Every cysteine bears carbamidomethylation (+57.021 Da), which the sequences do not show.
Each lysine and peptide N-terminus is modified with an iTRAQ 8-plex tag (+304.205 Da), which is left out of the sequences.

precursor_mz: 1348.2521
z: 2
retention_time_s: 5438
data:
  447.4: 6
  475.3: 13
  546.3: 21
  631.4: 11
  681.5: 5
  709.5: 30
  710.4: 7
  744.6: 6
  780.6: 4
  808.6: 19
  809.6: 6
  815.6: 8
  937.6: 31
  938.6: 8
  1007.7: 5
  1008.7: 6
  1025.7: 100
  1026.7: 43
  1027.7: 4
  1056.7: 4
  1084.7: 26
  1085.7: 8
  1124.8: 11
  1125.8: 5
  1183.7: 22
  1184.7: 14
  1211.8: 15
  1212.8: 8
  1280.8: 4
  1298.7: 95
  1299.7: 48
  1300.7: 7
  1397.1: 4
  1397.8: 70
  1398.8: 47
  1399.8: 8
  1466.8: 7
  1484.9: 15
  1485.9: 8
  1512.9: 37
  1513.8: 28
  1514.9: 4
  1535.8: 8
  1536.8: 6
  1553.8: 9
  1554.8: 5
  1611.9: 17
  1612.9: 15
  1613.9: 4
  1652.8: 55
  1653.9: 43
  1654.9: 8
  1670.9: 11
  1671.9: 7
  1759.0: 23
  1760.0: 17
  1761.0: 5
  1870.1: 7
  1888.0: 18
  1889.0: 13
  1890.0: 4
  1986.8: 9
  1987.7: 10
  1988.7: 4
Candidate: GIAYVEFVDVSSVPLAIGLTGQR (0.99)
Precursor error: -0.1 ppm; Backbone bonds with an ion: 13 of 22; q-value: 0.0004; Protein match: RNA-binding protein 39 (Rbm39, Q5BJP4); Observed mass: 2694.490 Da; Order not shown by the fragments: G1-I2, D9-S11, P14-L15, G18-R23
What each peak is:
| m/z | ion |
|---|---|
| 447.4 | a2 |
| 475.3 | b2 |
| 546.3 | b3 |
| 631.4 | y6 |
| 681.5 | a4 |
| 709.5 | b4 |
| 710.4 | b4 isotope |
| 744.6 | y7 |
| 780.6 | a5 |
| 808.6 | b5 |
| 809.6 | b5 isotope |
| 815.6 | y8 |
| 937.6 | b6 |
| 938.6 | b6 isotope |
| 1007.7 | y10-H2O |
| 1008.7 | y10-NH3 |
| 1025.7 | y10 |
| 1026.7 | y10 isotope |
| 1056.7 | a7 |
| 1084.7 | b7 |
| 1085.7 | b7 isotope |
| 1124.8 | y11 |
| 1125.8 | y11 isotope |
| 1183.7 | b8 |
| 1184.7 | b8 isotope |
| 1211.8 | y12 |
| 1212.8 | y12 isotope |
| 1298.7 | y13 or b9 |
| 1397.8 | y14 or b10 |
| 1466.8 | b11-H2O |
| 1484.9 | b11 |
| 1485.9 | b11 isotope |
| 1512.9 | y15 |
| 1513.8 | y15 isotope |
| 1553.8 | b12-H2O |
| 1554.8 | b12-H2O isotope |
| 1611.9 | y16 |
| 1612.9 | y16 isotope |
| 1652.8 | b13-H2O |
| 1653.9 | b13-H2O isotope |
| 1670.9 | b13 |
| 1671.9 | b13 isotope |
| 1759.0 | y17 |
| 1760.0 | y17 isotope |
| 1870.1 | y18-H2O |
| 1888.0 | y18 |
| 1889.0 | y18 isotope |

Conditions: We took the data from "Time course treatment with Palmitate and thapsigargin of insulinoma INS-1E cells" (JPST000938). Organism(s): Rattus rattus. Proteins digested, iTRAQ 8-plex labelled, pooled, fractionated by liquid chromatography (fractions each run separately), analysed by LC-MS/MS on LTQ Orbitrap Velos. Sample details: material: INS-1E insulinoma cells; strain: INS-1E. Digestion was done with trypsin. Fragmentation: CID; instrument: LTQ Orbitrap Velos. Low-resolution MS/MS; allow 0.5 m/z on fragment masses.